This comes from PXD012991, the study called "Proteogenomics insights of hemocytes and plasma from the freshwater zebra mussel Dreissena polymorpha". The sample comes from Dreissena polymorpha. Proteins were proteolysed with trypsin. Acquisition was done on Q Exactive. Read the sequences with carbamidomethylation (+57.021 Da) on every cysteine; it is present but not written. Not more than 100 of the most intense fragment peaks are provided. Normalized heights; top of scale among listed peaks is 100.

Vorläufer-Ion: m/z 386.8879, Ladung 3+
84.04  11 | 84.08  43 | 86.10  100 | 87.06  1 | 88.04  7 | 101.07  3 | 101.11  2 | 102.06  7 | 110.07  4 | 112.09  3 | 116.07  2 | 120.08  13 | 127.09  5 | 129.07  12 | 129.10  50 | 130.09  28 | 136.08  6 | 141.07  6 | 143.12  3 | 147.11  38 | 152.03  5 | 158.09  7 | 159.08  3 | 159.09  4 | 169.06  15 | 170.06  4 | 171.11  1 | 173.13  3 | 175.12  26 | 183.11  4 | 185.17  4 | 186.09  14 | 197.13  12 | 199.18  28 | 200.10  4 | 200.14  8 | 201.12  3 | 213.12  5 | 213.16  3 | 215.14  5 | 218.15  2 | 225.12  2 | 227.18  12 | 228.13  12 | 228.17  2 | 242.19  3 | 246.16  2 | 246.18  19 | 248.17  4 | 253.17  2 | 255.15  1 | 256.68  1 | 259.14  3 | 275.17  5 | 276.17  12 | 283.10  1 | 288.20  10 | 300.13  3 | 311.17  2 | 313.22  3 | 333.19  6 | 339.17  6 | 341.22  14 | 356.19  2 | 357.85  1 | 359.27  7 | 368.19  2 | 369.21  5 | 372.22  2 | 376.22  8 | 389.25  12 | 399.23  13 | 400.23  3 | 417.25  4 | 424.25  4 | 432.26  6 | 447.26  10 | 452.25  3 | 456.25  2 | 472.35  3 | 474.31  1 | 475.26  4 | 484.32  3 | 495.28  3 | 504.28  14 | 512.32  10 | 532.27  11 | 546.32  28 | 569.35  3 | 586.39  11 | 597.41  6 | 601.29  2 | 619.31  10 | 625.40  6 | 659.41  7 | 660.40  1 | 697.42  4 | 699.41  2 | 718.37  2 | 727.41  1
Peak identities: imm Q-NH3 at 84.04 | imm K-NH3 at 84.08 | imm L/I at 86.10 | imm D at 88.04 | imm Q at 101.07 | imm K at 101.11 | imm R-NH3 at 112.09 | y1-NH3 at 158.09 | y1 at 175.12 | b2 at 242.19 | y2-NH3 at 259.14 | y2 at 276.17 | b3 at 313.22 | y3-NH3 at 372.22 | y3 at 389.25 | b4-NH3 at 424.25 | y4 at 504.28 | y5-H2O at 601.29 | y5 at 619.31 | y6 at 718.37
Rank 1: LKAQVDDLTR
How sure: 98%
Precursor mass error: +1.2 ppm
Taxon: Dreissena polymorpha